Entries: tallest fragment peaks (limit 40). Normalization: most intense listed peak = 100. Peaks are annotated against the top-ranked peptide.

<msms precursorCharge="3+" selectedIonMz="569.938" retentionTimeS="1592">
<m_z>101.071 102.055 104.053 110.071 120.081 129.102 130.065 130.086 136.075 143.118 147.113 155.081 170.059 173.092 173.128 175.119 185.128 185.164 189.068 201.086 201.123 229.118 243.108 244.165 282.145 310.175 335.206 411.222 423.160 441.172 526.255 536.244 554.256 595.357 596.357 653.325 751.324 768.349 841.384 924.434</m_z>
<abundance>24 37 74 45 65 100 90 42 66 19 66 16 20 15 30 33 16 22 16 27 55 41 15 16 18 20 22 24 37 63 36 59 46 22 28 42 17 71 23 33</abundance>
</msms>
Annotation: 101.071 immonium Q; 104.053 immonium M; 110.071 immonium H; 129.102 y1-H2O; 130.086 y1-NH3; 136.075 immonium Y; 147.113 y1; 189.068 int(MG); 243.108 int(NQ); 310.175 y2; 411.222 y3; 423.160 b4-H2O; 441.172 b4; 536.244 b5-H2O; 554.256 b5; 653.325 b6; 751.324 y6-NH3; 768.349 y6; 841.384 b8; 924.434 y8
Ranking:
1. DSHTIVMGVNQDTYK 0.99
Elemental formula: C72H114N20O26S | Calculated monoisotopic mass: 1706.7934 Da | Backbone bonds with an ion: 9 of 14 | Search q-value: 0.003 | Observed mass: 1706.792 Da | Order taken from the database: D1-T4, N10-D12

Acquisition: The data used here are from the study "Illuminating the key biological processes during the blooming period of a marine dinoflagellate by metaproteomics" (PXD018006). The origin of the sample is Prorocentrum donghaiense. The digesting enzyme was trypsin. Instrument = Q Exactive HF; fragmentation = HCD.